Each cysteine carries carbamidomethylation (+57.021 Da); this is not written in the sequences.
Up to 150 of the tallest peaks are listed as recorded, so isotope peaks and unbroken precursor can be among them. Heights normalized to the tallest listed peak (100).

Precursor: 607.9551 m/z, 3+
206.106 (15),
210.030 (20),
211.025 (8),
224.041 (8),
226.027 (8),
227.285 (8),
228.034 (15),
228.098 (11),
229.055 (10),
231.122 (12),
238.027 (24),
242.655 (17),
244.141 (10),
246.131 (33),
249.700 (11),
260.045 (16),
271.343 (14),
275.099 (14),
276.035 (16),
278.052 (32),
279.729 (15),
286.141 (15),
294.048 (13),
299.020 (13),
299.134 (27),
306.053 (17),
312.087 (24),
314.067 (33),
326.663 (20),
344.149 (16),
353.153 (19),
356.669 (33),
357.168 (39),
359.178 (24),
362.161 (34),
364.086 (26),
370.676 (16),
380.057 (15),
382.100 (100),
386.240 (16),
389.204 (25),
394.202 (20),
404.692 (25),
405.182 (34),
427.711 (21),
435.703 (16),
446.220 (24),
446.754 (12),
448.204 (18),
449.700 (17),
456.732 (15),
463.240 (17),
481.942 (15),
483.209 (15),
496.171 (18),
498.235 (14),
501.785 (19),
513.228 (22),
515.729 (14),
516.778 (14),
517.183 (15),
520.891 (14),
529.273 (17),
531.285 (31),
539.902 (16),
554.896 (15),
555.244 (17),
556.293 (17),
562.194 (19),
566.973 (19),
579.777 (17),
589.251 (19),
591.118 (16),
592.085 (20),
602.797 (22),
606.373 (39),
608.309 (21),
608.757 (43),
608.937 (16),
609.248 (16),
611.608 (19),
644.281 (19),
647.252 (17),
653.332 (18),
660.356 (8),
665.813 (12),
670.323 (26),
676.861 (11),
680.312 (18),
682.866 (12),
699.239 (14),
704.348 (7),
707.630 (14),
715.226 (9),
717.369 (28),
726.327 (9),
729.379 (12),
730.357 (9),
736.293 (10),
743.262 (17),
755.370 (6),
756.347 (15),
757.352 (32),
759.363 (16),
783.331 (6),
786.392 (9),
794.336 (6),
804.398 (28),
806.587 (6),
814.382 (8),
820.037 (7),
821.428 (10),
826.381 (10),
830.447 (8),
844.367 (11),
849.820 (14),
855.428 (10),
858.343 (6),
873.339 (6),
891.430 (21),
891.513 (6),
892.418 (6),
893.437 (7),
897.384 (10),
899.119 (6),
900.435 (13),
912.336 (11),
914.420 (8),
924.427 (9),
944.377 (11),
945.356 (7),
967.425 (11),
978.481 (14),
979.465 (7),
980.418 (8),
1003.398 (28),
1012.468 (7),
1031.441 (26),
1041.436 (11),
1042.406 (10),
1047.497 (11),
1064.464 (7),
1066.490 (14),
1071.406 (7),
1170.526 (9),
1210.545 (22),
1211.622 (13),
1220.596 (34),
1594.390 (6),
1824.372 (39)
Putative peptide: IRNGDNSSSSSWENIR - fairly high, 90%
Molecular formula: C73H116N26O29 | Calculated mass: 1820.8402 Da | Explained intensity: 11% | Backbone bonds with an ion: 8 of 15
Fragment annotation: {"757.352": "b7", "531.285": "y4", "717.369": "y5", "804.398": "y6", "670.323": "b6", "446.220": "y7 2+", "891.430": "y7", "326.663": "b6-H2O 2+", "556.293": "b5", "370.676": "b7-NH3 2+", "978.481": "y8", "1047.497": "y9-H2O", "826.381": "b8-H2O", "786.392": "y6-H2O"}

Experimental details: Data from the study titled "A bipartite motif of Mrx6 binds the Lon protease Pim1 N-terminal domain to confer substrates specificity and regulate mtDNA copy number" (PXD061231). Species sampled: Saccharomyces cerevisiae. Conditions of this sample: material: mitochondria. Digestion was done with trypsin. Acquired on impact II. Multiply charged fragments may be listed at their singly charged m/z, since the data were charge-deconvoluted.